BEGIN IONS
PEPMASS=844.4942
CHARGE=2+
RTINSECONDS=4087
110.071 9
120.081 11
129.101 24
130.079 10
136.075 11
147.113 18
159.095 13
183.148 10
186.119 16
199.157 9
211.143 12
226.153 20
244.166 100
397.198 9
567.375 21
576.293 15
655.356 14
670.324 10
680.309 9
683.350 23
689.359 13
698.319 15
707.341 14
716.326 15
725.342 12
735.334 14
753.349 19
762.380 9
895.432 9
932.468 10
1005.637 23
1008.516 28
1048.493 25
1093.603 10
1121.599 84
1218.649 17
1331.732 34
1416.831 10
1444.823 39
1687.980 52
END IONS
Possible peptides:
- FLGLDHPDLIPLLPK, probability 99%
PTMs: none | Formula: C82H130N18O20 | Theoretical neutral mass: 1686.9709 Da | Precursor error: +1.8 ppm | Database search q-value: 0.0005 | Measured neutral mass: 1686.974 Da
Fragment ions: y2 (244.166), b10 (1121.599), parent (1687.980), b13 (1444.823), b12 (1331.732), b9 (1008.516), y1-H2O (129.101), b6 (683.350), y9 (1005.637), y2-H2O (226.153), y1 (147.113), b11 (1218.649), a6 (655.356), int. IP (211.143), immonium F (120.081), a10 (1093.603), a13 (1416.831), int. IP-CO (183.148), b8 (895.432), immonium H (110.071)

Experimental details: Protein cleavage by trypsin.